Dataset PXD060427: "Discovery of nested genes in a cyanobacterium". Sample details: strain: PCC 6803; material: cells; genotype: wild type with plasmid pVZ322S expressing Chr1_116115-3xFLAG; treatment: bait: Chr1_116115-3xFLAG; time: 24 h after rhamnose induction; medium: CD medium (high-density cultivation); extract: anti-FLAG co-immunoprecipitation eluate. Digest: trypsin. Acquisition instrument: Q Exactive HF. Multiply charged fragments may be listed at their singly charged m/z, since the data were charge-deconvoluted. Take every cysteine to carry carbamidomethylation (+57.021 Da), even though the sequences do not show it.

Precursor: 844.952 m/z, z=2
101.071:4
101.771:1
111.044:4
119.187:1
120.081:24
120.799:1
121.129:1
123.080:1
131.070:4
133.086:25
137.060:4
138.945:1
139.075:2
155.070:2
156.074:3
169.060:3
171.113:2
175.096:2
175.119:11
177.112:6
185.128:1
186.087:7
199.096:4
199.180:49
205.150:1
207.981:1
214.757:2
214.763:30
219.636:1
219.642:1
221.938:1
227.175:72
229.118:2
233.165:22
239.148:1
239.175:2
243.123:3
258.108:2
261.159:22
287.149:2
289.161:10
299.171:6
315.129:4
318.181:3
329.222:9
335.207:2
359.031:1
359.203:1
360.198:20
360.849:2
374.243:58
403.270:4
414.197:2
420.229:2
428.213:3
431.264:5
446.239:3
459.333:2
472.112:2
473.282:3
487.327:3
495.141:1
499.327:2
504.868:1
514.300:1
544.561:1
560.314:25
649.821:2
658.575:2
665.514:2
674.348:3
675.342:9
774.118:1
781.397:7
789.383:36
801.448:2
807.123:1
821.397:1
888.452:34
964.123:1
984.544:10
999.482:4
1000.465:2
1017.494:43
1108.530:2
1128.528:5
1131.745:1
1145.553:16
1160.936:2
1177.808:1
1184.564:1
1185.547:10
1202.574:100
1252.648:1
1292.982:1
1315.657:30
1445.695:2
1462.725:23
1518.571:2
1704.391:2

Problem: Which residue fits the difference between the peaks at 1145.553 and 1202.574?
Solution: Peak-to-peak difference 57.021; matches glycine (G), residue mass 57.021.

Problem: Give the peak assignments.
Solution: y(1) at 175.119, y(2) at 289.161, y(3) at 360.198, y(4) at 473.282, y(5) at 560.314, y(6) at 675.342, y(7) at 789.383, y(8) at 888.452, y(9) at 1017.494, y(10) at 1145.553, y(11) at 1202.574, y(12) at 1315.657, y(13) at 1462.725, b(2) at 227.175, b(3) at 374.243, b(4) at 487.327, b(7) at 801.448, y(9)-H2O at 999.482, y(9)-NH3 at 1000.465, y(10)-NH3 at 1128.528, y(11)-H2O at 1184.564, y(11)-NH3 at 1185.547, y(12)-NH3++ at 649.821, y(13)-NH3 at 1445.695, a(2) at 199.180, a(4) at 459.333, int(LG) at 171.113, int(IA) at 185.128, int(GQ) at 186.087, int(EV) at 229.118, int(IF-CO) at 233.165, int(QE) at 258.108, int(IF) at 261.159, int(LGQ) at 299.171, int(GQE) at 315.129, int(FLG) at 318.181, int(GQEV) at 414.197, int(LGQE) at 428.213, int(IFLG) at 431.264, int(FLGQ) at 446.239, imm(Q) at 101.071, imm(F) at 120.081

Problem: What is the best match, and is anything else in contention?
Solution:
1. IIFLGQEVNDSIANR, confident, 99%

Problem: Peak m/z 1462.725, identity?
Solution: Ion: y(13). m/z: 1462.725. Corresponds to the last 13 residues (FLGQEVNDSIANR), charge 1+.